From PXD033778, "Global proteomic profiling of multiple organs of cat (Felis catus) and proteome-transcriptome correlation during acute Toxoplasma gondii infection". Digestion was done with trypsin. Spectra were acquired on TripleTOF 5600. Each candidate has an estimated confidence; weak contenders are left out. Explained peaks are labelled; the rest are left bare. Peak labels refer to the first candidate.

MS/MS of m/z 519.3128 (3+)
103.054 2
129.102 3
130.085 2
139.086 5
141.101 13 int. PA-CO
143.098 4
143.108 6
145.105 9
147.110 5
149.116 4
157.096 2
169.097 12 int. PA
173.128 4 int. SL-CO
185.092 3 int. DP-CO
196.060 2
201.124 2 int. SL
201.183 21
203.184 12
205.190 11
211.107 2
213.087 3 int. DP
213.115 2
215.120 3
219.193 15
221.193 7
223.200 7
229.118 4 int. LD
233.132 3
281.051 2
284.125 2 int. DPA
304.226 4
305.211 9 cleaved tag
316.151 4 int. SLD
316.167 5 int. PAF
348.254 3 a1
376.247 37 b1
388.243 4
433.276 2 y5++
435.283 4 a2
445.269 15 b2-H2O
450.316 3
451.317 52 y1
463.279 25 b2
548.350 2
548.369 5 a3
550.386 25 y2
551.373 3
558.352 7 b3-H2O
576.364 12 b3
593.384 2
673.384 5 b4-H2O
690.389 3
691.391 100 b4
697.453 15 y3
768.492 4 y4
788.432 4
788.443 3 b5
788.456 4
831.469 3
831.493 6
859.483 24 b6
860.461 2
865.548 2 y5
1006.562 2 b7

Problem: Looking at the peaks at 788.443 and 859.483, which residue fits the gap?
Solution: The gap equals 71.040 and corresponds to alanine (A), which has a residue mass of 71.037.

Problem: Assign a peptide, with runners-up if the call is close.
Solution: (+304.21)-ASLDPAFVK(+304.21)
Probability correct: 0.99
Also possible: none close

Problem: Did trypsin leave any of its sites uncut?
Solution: It has none.